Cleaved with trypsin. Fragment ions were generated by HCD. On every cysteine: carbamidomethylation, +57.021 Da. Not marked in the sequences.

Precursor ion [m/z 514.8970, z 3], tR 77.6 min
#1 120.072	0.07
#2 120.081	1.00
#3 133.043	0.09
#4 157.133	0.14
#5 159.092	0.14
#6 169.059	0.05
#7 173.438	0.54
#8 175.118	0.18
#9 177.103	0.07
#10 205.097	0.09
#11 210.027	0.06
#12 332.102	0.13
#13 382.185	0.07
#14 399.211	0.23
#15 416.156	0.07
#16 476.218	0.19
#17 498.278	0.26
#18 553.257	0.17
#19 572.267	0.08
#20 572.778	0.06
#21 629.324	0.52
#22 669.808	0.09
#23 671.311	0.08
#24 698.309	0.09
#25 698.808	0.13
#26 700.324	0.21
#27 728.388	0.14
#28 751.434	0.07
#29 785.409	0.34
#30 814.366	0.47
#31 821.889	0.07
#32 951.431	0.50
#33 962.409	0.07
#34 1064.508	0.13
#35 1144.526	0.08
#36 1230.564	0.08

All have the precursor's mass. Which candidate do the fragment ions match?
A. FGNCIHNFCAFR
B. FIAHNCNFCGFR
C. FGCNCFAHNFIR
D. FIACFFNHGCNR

Choice A, FGNCIHNFCAFR. Number of matched b and y ions: 10 for A, 2 for B, 5 for C and 2 for D.

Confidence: firm, 99%
Peak labels: F immonium = 120.081; C(cam) immonium = 133.043; y1 = 175.118; a2 = 177.103; b2 = 205.097; int GNC = 332.102; y7^2 = 476.218; y4 = 553.257; y10^2 = 669.808; y11^2 = 698.309; y11^2+i = 698.808; y5 = 700.324; y6 = 814.366; y7 = 951.431; y8 = 1064.508